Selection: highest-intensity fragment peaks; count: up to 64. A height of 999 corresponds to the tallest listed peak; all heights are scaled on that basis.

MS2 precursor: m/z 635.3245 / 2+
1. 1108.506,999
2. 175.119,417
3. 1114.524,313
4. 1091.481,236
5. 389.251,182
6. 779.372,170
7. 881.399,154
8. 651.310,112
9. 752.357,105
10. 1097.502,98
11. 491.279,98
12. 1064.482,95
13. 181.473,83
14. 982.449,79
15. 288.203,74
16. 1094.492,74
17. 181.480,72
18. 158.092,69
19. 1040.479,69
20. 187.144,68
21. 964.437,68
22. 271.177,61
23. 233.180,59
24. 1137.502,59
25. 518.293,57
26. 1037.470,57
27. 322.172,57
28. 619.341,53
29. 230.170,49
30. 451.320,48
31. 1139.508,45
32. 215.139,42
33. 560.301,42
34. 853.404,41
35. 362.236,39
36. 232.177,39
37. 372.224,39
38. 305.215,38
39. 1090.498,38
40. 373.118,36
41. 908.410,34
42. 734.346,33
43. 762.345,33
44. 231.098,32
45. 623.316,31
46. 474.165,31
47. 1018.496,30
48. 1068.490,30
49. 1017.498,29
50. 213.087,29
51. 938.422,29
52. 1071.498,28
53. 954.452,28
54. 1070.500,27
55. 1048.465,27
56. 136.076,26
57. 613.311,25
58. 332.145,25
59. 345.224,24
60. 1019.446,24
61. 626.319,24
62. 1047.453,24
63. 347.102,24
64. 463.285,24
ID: [TMTpro]-GEC[Carbamidomethyl]TETLR
Posterior probability: 99%
Molecular formula: C45[13C]7H89N13[15N]2O19S
Mass error: -0.9 ppm
Bond coverage: 7 of 7
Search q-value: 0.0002
Measured neutral mass: 1268.634 Da
Residues the ladder does not order: none
What each peak is:
| m/z | ion |
|---|---|
| 175.119 | y1 +R |
| 288.203 | y2 +L |
| 389.251 | y3 +T |
| 518.293 | y4 +E |
| 619.341 | y5 +T |
| 779.372 | y6 +C[Carbamidomethyl] |
| 908.410 | y7 +E |
| 362.236 | b1 +[TMTpro]-G |
| 491.279 | b2 +E |
| 651.310 | b3 +C[Carbamidomethyl] |
| 752.357 | b4 +T |
| 881.399 | b5 +E |
| 982.449 | b6 +T |
| 158.092 | y1-NH3 |
| 271.177 | y2-NH3 |
| 372.224 | y3-NH3 |
| 762.345 | y6-NH3 |
| 734.346 | b4-H2O |
| 964.437 | b6-H2O |
| 463.285 | a2 |
| 623.316 | a3 |
| 853.404 | a5 |
| 954.452 | a6 |
| 626.319 | precursor-H2O²⁺ |
| 332.145 | internal-TET |
| 305.215 | intact tag |

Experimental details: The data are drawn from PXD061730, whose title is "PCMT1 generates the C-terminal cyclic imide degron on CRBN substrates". The study covers Homo sapiens and Mus musculus. Urea lysis, reduction and alkylation, methanol-chloroform precipitation, Lys-C/trypsin digestion, TMTpro 16-plex labelling, high-pH reverse-phase fractionation into 20 pooled fractions, LC-MS/MS on an Orbitrap Eclipse. Recorded for this sample: run type: fraction series; material: hippocampus; tmt channels: wild type and Crbn knockout mice (4 each); fraction: 4. Protease used: trypsin. The measurements used Orbitrap Eclipse as the mass spectrometer and HCD for fragmentation.